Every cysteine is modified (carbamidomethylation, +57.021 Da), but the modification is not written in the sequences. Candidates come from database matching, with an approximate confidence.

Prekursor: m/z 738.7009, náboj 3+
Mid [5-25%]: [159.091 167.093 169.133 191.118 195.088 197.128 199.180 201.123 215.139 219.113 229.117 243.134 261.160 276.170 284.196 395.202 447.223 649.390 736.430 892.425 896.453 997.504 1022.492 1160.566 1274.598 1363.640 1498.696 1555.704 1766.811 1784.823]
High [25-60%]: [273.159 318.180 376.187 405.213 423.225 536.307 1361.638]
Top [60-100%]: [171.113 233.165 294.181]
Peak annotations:
m/z 294.181: y2+ +FK
m/z 423.225: y3+ +E
m/z 536.307: y4+ +I
m/z 649.390: y5+ +I
m/z 736.430: y6+ +S
m/z 896.453: y7+ +C
m/z 997.504: y8+ +T
m/z 1160.566: y9+ +Y
m/z 1274.598: y10+ +N
m/z 1361.638: y11+ +S
m/z 1498.696: y12+ +H
m/z 1555.704: y13+ +G
m/z 892.425: y15++ +DI
m/z 1022.492: y17++ +FI
m/z 171.113: b2+ +VA
m/z 318.180: b3+ +F
m/z 276.170: y2-H2O+
m/z 405.213: y3-H2O+
m/z 1766.811: y15-NH3+
m/z 167.093: int. GH-CO
m/z 191.118: int. AF-CO
m/z 195.088: int. GH
m/z 201.123: int. SI
m/z 215.139: int. IE-CO
m/z 219.113: int. AF
m/z 229.117: int. ID
m/z 233.165: int. FI-CO
m/z 243.134: int. IE
m/z 261.160: int. FI
m/z 376.187: int. FID
m/z 395.202: int. IGHS
m/z 447.223: int. AFID
Rank 1: VAFIDIGHSNYTCSIIEFK
Chance of being right: 99%
Also possible: none
Modified residues: only the fixed ones | Theoretical neutral mass: 2213.0827 Da | Taxon: Verticillium dahliae | Neutral mass: 2213.081 Da | Stretches of unproven order: V1-A2, D5-I6, F18-K19

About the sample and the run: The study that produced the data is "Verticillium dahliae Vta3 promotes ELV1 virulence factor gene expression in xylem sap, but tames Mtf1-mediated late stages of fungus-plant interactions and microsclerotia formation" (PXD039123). Biological source: Verticillium dahliae JR2. The sample: strain: JR2; material: mycelium; medium: potato dextrose medium; time: 5 days growth; extract: GFP-Trap pull-down eluate. The protein sample was treated with trypsin for digestion. Data were collected on Q Exactive HF. Fragment peaks have been charge-reduced to 1+ wherever their charge could be determined.